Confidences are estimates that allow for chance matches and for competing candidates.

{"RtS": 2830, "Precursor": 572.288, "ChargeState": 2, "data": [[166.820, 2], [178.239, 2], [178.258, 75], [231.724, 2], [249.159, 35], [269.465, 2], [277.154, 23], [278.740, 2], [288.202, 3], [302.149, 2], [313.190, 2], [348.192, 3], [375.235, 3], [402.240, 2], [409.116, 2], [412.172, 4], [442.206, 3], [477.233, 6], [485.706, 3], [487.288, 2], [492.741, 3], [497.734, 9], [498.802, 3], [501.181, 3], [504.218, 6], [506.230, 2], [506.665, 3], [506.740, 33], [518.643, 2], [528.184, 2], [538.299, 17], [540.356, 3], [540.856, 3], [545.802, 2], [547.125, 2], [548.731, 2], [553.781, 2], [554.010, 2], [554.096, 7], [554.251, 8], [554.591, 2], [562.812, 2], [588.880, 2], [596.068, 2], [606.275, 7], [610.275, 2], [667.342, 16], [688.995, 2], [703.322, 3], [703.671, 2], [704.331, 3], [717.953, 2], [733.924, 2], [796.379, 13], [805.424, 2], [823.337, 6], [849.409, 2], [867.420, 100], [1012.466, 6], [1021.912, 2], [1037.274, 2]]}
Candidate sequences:
1. YIAEEYSRL [99%]
Molecular formula: C52H78N12O17
Bonds covered: 7 of 8
Precursor neutral mass: 1142.561 Da
Peak annotations: 249.159 = a2+ | 277.154 = b2+ | 288.202 = y2+ | 348.192 = b3+ | 375.235 = y3+ | 477.233 = b4+ | 497.734 = b8-H2O++ | 506.740 = b8++ | 538.299 = y4+ | 606.275 = b5+ | 667.342 = y5+ | 796.379 = y6+ | 849.409 = y7-H2O+ | 867.420 = y7+ | 1012.466 = b8+

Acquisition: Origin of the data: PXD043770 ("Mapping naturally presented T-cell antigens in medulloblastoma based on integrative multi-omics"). Sampled organism(s): Homo sapiens. The sample: material: brain tumor tissue; clinical group: medulloblastoma; extract: HLA class I immunoprecipitation (W6/32). The peptides under study were measured in the absence of a protease digestion step. Mass spectrometer Orbitrap Fusion Lumos, fragmentation CID.